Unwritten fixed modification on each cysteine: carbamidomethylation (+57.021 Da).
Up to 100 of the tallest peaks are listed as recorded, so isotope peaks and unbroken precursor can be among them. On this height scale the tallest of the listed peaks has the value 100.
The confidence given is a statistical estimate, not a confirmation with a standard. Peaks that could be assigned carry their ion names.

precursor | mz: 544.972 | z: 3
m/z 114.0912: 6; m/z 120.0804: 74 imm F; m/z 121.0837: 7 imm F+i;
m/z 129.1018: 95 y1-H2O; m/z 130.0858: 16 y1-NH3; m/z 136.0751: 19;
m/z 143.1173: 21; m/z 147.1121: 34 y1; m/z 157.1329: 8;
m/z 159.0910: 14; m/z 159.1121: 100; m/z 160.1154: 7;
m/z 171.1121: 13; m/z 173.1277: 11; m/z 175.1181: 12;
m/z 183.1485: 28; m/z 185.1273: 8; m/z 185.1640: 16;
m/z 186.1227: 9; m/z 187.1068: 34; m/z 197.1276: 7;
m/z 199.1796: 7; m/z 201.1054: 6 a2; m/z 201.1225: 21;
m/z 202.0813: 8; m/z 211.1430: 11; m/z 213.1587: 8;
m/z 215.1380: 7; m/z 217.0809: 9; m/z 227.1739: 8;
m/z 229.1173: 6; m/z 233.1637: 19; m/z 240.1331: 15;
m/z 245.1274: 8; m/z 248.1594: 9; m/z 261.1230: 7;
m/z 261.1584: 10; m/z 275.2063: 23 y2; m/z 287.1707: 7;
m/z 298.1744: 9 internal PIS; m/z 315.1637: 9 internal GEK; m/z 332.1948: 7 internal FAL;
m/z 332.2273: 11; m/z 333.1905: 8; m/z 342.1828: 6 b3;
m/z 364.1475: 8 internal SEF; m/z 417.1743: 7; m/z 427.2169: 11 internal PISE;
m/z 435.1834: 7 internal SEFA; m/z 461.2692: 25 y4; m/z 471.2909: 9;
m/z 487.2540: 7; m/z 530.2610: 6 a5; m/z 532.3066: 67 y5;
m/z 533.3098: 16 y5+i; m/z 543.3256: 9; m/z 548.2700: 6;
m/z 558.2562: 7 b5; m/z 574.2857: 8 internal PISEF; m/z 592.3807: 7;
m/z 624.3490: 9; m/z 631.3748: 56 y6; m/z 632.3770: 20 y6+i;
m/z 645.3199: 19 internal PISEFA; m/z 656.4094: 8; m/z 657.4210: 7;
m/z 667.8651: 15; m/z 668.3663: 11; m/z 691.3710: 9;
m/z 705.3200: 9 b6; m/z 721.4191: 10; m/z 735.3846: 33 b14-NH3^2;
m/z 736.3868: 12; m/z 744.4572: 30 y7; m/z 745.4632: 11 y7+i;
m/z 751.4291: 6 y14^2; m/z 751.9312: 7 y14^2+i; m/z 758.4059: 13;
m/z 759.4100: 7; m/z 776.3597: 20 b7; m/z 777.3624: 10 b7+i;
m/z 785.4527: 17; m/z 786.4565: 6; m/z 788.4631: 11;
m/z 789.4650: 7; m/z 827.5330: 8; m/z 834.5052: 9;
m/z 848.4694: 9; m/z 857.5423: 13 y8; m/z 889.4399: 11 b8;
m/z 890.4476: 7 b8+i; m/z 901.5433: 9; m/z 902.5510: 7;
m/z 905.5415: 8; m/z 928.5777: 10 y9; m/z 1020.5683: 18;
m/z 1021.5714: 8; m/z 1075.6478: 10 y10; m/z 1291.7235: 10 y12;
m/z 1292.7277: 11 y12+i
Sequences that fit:
* MPISEFALLVAGEKK 99%
Elemental formula: C75H125N17O21S
Calculated mass: 1631.8957 Da
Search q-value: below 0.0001
Measured neutral mass: 1631.894 Da
Residues whose order the peaks leave open: P2-I3, S4-E5, G12-E13

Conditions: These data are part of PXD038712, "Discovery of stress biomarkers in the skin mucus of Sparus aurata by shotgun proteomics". Source organism: Sparus aurata. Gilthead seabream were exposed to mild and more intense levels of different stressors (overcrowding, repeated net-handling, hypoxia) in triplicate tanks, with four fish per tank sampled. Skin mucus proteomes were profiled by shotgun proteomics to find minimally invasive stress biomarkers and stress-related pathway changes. Peptides were produced with trypsin as the protease. Measured on Q Exactive.